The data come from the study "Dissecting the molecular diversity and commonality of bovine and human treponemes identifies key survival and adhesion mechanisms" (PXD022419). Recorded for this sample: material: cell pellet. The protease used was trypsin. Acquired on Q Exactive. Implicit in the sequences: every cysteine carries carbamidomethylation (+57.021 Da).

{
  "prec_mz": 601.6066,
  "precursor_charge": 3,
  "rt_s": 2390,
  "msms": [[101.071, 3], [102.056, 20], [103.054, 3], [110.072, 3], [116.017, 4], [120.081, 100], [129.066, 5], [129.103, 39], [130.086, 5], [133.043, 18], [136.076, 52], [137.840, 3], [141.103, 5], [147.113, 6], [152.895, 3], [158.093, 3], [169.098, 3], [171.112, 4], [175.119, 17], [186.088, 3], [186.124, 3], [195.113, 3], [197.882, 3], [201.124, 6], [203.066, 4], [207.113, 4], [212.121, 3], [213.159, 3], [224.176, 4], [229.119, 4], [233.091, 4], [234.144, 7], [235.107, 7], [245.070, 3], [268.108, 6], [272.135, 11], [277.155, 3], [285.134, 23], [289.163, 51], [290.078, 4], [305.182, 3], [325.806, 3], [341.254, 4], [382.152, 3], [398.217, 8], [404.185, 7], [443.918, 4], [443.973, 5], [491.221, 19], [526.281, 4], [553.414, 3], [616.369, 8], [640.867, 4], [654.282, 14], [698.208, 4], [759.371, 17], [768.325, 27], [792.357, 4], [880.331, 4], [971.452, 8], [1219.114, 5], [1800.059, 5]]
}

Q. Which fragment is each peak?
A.
175.119 → y(1)
289.163 → y(2)
404.185 → y(3)
491.221 → y(4)
654.282 → y(5)
768.325 → y(6)
341.254 → b(3)
759.371 → b(6)
158.093 → y(1)-17
272.135 → y(2)-17
880.331 → y(7)-17
224.176 → b(2)-18
201.124 → internal-VE-28
203.066 → internal-SD
213.159 → internal-LV
229.119 → internal-VE
290.078 → internal-EC
102.056 → imm(E)
120.081 → imm(F)
133.043 → imm(C(cam))
136.076 → imm(Y)

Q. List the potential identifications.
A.
1. KLVEECFENYSDNR (secure, 99%)

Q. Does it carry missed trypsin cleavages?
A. Missed cleavages: 1; C-terminal to K1.

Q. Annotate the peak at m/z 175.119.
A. That's y(1) at m/z 175.119, in other words the last residue (R), charge 1+.

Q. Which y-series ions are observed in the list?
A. y1, y2, y3, y4, y5 and y6.

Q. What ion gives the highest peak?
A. mz=120.081; ion=imm(F); description=the immonium ion of phenylalanine